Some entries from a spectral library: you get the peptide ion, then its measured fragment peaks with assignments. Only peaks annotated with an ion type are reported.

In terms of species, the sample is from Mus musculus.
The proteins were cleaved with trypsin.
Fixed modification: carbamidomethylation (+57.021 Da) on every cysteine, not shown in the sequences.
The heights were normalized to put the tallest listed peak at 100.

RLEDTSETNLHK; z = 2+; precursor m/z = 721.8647
110.072 [100%] imm H
129.102 [15%] y1-H2O
130.086 [10%] y1-NH3
147.112 [18%] y1
266.161 [21%] y2-H2O
284.172 [41%] y2
514.267 [23%] b4
634.814 [13%] y11-H2O^2
648.807 [25%] b11^2
712.860 [52%] p-H2O^2
831.385 [16%] b7
929.458 [6%] y8
932.432 [10%] b8
1046.477 [40%] b9
1131.559 [56%] a10
1159.556 [82%] b10
ID confidence: very strong, 99%

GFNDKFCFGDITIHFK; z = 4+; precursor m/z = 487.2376
110.072 [10%] imm H
120.081 [100%] imm F
129.102 [11%] y1-H2O
133.043 [3%] imm C(cam)
147.113 [4%] y1
177.102 [57%] a2
205.097 [8%] b2
251.150 [3%] int(IH)
257.140 [3%] int(HF-CO)
280.112 [3%] int(FC-CO)
285.134 [6%] int(HF)
294.181 [8%] y2
308.107 [5%] int(FC)
320.125 [3%] int(FGD)
352.198 [6%] int(TIH)
379.733 [3%] y6^2
431.240 [14%] y3
480.156 [2%] int(CFGD)
505.240 [4%] int(FNDK)
544.323 [7%] y4
645.372 [19%] y5
758.457 [5%] y6
873.484 [4%] y7
930.499 [7%] y8
1077.579 [2%] y9
ID confidence: very strong, 99%

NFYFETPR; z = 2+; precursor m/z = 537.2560
120.081 [73%] imm F
136.076 [68%] imm Y
175.119 [21%] y1
234.124 [89%] a2
255.145 [18%] y2-NH3
262.119 [19%] b2
272.171 [10%] y2
283.144 [16%] int(FY-CO)
311.139 [6%] int(FY)
373.219 [19%] y3
425.178 [13%] b3
484.249 [6%] y4-H2O
502.262 [26%] y4
649.329 [73%] y5
812.393 [100%] y6
ID confidence: very strong, 99%

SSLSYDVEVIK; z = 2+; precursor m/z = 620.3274
102.055 [14%] imm E
129.102 [45%] y1-H2O
130.086 [15%] y1-NH3
136.076 [36%] imm Y
147.077 [25%] a2
147.113 [28%] y1
157.060 [9%] b2-H2O
173.128 [29%] int(SL-CO)
175.072 [36%] b2
201.123 [24%] int(SL)
260.196 [19%] y2
270.144 [41%] b3-H2O
288.154 [9%] b3
344.145 [17%] int(DVE)
357.176 [10%] b4-H2O
359.264 [18%] y3
366.129 [14%] int(SYD)
443.212 [14%] int(DVEV)
488.310 [18%] y4
507.209 [10%] int(YDVE)
587.376 [24%] y5
702.404 [33%] y6
865.466 [54%] y7
952.497 [100%] y8
1065.581 [13%] y9
ID confidence: very strong, 99%

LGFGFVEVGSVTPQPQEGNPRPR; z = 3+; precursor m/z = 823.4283
120.081 [65%] imm F
171.113 [8%] b2
175.118 [10%] y1
205.098 [8%] int(GF)
262.118 [10%] int(GFG)
272.172 [7%] y2
352.163 [7%] int(FGF)
375.202 [9%] b4
409.186 [9%] int(GFGF)
525.777 [7%] y9^2
638.331 [18%] y11^2
688.854 [14%] y12^2
738.389 [10%] y13^2
781.902 [17%] y14^2
810.415 [92%] y15^2
859.950 [59%] y16^2
915.462 [9%] y17-H2O^2
924.471 [100%] y17^2
974.005 [72%] y18^2
1033.510 [6%] y9-NH3
1047.537 [23%] y19^2
1076.049 [37%] y20^2
1149.585 [7%] y21^2
1178.093 [14%] y22^2
1258.627 [9%] y11-NH3
ID confidence: very strong, 99%